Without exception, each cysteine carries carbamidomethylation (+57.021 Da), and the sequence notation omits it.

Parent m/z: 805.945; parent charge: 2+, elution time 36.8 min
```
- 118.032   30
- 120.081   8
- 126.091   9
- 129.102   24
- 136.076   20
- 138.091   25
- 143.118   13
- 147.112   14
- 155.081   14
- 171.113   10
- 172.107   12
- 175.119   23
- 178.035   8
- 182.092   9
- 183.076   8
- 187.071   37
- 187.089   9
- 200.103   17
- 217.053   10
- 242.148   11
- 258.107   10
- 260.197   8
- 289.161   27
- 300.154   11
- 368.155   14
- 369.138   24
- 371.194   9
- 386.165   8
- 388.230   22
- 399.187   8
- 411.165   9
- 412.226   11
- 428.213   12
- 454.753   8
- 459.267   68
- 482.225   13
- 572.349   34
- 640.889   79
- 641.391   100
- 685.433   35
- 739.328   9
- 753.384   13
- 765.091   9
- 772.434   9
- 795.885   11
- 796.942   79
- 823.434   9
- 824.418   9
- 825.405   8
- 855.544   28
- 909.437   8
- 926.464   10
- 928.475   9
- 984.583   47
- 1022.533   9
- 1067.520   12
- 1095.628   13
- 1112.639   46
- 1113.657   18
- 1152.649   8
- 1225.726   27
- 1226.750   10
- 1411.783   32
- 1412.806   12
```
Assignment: QAGELQEK[+42.0106]LIAVNR 0.90
Formula: C69H119N21O23
Backbone bonds with an ion: 11 of 13
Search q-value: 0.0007
Observed mass: 1609.875 Da
Residues the ladder does not order: Q1-A2, G3-E4
Matched peaks: K(ac)-NH3 immonium at 126.091; K(ac) immonium at 143.118; int AV at 171.113; a2 at 172.107; y1 at 175.119; b2-H2O at 182.092; b2-NH3 at 183.076; int GE at 187.071; b2 at 200.103; int LQ at 242.148; int QE at 258.107; y2 at 289.161; int EK[+42.0106] at 300.154; b4-H2O at 368.155; b4-NH3 at 369.138; int ELQ at 371.194; b4 at 386.165; y3 at 388.230; int QEK[+42.0106] at 428.213; y4 at 459.267; b5-NH3 at 482.225; y5 at 572.349; y6 at 685.433; b7-NH3 at 739.328; prec-H2O 2+ at 796.942; y7 at 855.544; b8-NH3 at 909.437; b8 at 926.464; y8 at 984.583; y9-NH3 at 1095.628; y9 at 1112.639; y10 at 1225.726; y12 at 1411.783

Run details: The sample: method: data-dependent acquisition. Proteins were cut into peptides with trypsin. Fragmentation type: HCD.